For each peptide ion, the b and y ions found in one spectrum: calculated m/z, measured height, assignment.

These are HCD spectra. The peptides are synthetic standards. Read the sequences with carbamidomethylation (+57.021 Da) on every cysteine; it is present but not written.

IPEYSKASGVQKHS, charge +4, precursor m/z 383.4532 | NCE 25
106.050 2 y1
243.109 7 y2
371.696 3 y7^2+
407.214 3 y8^2+
467.237 12 b9^2+
471.262 1 y9^2+
473.241 100 y13^3+
499.262 3 y4
514.778 3 y10^2+
596.309 16 y11^2+
655.352 2 y6
660.831 11 y12^2+
742.384 2 y7
813.421 1 y8

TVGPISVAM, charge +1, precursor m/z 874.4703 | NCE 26
201.123 2 b2
221.095 5 y2
258.145 7 b3
320.164 4 y3
355.198 28 b4
407.196 58 y4
468.282 80 b5
520.280 39 y5
555.314 26 b6
617.333 38 y6
654.382 55 b7
674.354 100 y7
725.419 28 b8
773.423 2 y8

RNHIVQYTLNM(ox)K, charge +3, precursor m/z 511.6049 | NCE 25
147.113 4 y1
204.609 8 b3^2+
261.151 76 b4^2+
271.151 2 b2
294.148 6 y2
310.685 67 b5^2+
311.665 3 y5^2+
374.714 100 b6^2+
393.197 6 y6^2+
408.210 92 b3
456.246 21 b7^2+
457.226 9 y7^2+
506.770 20 b8^2+
521.294 70 b4
563.312 3 b9^2+
620.363 50 b5
622.323 41 y5
693.851 3 b11^2+
748.421 19 b6
785.386 63 y6
911.485 4 b7
913.445 49 y7
1012.532 17 b8
1125.616 1 b9

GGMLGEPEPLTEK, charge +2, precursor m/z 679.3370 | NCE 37
147.113 6 y1
246.091 32 b3
276.155 6 y2
377.203 27 y3
407.221 2 y7^2+
416.196 1 b5
490.287 5 y4
587.340 100 y5
716.383 4 y6
813.435 54 y7
942.478 2 y8
981.471 3 b10
999.499 28 y9
1112.583 3 y10

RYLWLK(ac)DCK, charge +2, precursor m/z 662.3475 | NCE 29
147.113 21 y1
307.143 77 y2
320.172 3 b2
422.170 29 y3
433.256 9 b3
592.276 26 y4
619.335 23 b4
705.360 12 y5
732.419 44 b5
891.439 4 y6
902.525 40 b6
1017.552 100 b7
1167.587 4 y8
1177.582 21 b8

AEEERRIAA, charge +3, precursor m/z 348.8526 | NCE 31
161.092 16 y2
201.087 8 b2
293.693 33 y5^2+
358.214 42 y6^2+
422.735 56 y7^2+
430.277 6 y4
442.733 19 b7^2+
478.251 40 b8^2+
487.257 100 y8^2+

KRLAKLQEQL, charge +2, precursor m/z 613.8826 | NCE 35
132.102 13 y1
260.160 26 y2
285.203 17 b2
299.213 4 b5^2+
355.755 8 b6^2+
389.203 9 y3
398.287 7 b3
419.785 36 b7^2+
469.325 28 b4
484.306 73 b8^2+
548.335 100 b9^2+
549.835 7 y9^2+
597.419 54 b5
630.346 5 y5
710.504 39 b6
758.441 5 y6
829.478 2 y7
838.562 58 b7
942.562 3 y8
967.605 45 b8

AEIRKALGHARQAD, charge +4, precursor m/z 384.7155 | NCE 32
134.045 24 y1
201.087 12 b2
205.082 4 y2
299.687 3 b5^2+
326.194 3 b9^3+
335.206 4 b6^2+
349.172 57 y6^2+
356.197 3 y10^3+
377.683 16 y7^2+
401.907 9 b11^3+
408.230 5 y11^3+
434.225 8 y8^2+
444.593 14 b12^3+
445.925 80 y12^3+
469.744 6 y9^2+
488.788 7 b9^2+
488.939 68 y13^3+
533.791 7 y10^2+
560.279 100 y5
598.367 11 b5
602.357 3 b11^2+
666.386 5 b12^2+
697.338 16 y6
754.359 27 y7
867.443 4 y8